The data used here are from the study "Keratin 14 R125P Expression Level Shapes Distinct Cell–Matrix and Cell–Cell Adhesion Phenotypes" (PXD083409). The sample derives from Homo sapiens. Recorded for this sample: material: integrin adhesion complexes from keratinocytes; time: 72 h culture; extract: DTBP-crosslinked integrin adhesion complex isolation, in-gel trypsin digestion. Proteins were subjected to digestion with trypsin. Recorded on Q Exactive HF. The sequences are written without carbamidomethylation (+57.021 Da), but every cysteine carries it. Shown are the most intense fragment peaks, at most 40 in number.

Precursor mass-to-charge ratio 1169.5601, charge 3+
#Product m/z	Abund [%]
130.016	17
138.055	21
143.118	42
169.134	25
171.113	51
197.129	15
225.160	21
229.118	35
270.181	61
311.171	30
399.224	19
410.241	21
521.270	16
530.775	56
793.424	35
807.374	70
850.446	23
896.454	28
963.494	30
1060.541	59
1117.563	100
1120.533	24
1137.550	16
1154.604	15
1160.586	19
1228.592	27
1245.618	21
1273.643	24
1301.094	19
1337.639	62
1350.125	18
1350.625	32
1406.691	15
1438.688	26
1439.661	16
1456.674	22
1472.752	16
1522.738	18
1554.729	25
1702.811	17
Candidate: GLVEPVNVVDN(deam)GDGTHTVTYTPSQEGPYM(ox)VSVK (confidence 65%) or GLVEPVN(deam)VVDNGDGTHTVTYTPSQEGPYM(ox)VSVK (confidence 5%)
Too few site-determining ions to place the modification firmly.
Annotation (best match): 896.45 = y8, 1337.64 = y12, 1438.69 = y13, 1702.81 = y15, 1456.67 = y27++, 1554.73 = y29++, 171.11 = b2, 270.18 = b3, 399.22 = b4, 1273.64 = y12-CH4SO, 1522.74 = y29-CH4SO++, 143.12 = a2, 311.17 = internal PVN, 410.24 = internal PVNV